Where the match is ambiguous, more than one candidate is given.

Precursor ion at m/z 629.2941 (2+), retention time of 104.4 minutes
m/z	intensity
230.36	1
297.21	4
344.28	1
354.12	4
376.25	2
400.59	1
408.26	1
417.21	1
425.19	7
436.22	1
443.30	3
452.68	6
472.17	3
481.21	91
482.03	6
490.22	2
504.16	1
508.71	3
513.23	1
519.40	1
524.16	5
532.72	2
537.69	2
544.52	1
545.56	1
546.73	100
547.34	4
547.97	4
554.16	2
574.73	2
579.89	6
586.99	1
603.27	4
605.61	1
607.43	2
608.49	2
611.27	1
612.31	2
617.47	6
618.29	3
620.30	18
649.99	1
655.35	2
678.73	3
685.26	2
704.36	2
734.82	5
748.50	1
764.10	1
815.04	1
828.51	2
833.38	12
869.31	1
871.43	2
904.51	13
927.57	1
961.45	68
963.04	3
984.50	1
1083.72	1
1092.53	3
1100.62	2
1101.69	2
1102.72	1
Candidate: (tmt)-NVC(cam)TEAGMF [confident]
Mods: a TMT 6/10/11-plex tag on the N-terminus and carbamidomethylation on C3 | Calculated monoisotopic mass: 1256.5732 Da | Precursor mass error: +0.3 ppm | Matched intensity: 30% | Bond coverage: 7 of 8 | From protein: 26S proteasome regulatory subunit S10B B (PAPYR_4116, A0ABQ8UMN2) | Peptide ends: one end was not made by the enzyme
Marked peaks:
y2: 297.21
y3: 354.12
y5: 554.16
y6: 655.35
b2: 443.30
b3: 603.27
b4: 704.36
b5: 833.38
b6: 904.51
b7: 961.45
b8: 1092.53
prec-H2O²⁺: 620.30

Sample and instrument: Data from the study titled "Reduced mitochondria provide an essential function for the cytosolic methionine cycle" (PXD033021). Sample organism: Paratrimastix pyriformis. Experimental condition: material: cells; tmt channels: differential centrifugation subcellular fractions (LOPIT). Proteolytic enzyme: trypsin. Instrument = Orbitrap Fusion; fragmentation = CID. Fragment masses are of low resolution, good to about 0.5 m/z.